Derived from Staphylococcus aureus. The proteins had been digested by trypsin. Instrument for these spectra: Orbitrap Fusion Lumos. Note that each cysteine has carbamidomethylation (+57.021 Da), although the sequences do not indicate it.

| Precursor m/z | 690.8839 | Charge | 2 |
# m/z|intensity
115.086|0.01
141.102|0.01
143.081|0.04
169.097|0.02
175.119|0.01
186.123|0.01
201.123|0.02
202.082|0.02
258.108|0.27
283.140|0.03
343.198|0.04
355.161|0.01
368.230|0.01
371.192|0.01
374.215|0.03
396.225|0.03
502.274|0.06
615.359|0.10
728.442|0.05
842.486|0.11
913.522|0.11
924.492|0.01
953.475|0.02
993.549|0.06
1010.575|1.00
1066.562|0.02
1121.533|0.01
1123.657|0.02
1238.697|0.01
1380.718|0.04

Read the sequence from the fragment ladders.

The precursor's neutral mass is 1379.753 Da, given m/z 690.8839 and charge 2+.

We read the y series from the C-terminus, starting from water plus a proton (19.018):
y1 175.119: +156.101 = R
y3 374.215: +199.096 = a mass that would fit A + Q
y4 502.274: +128.059 = Q
y5 615.359: +113.085 = L/I
y6 728.442: +113.083 = L/I
y7 842.486: +114.044 = N
y8 913.522: +71.036 = A
y9 1010.575: +97.053 = P
y10 1123.657: +113.082 = L/I
y11 1238.697: +115.040 = D
Step from the final y ion to the whole peptide (MH+): 142.06 = a mass that would fit A + A

b series, N-terminal end first, starting from the mass of a proton (1.007):
b2 143.081: +142.074 = a mass that would fit A + A
b3 258.108: +115.027 = D
b4 371.192: +113.084 = L/I

Reading, N- to C-terminus: <142.074>DLPANLLQ<199.096>R (unresolved stretches are given as masses). L = Leu or Ile.

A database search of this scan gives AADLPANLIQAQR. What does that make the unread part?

AA weighs 142.074, for the gap of 142.074.
AQ weighs 199.096, for the gap of 199.096.
Total: 1379.752 Da calculated, 1379.753 Da from the precursor.

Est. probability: 0.99
Peaks accounted for:
115.086	a2
141.102	internal PA-CO
143.081	b2
169.097	internal PA
175.119	y1
258.108	b3
283.140	internal PAN
343.198	a4
371.192	b4
374.215	y3
396.225	internal LPAN
502.274	y4
615.359	y5
728.442	y6
842.486	y7
913.522	y8
993.549	y9-NH3
1010.575	y9
1123.657	y10
1238.697	y11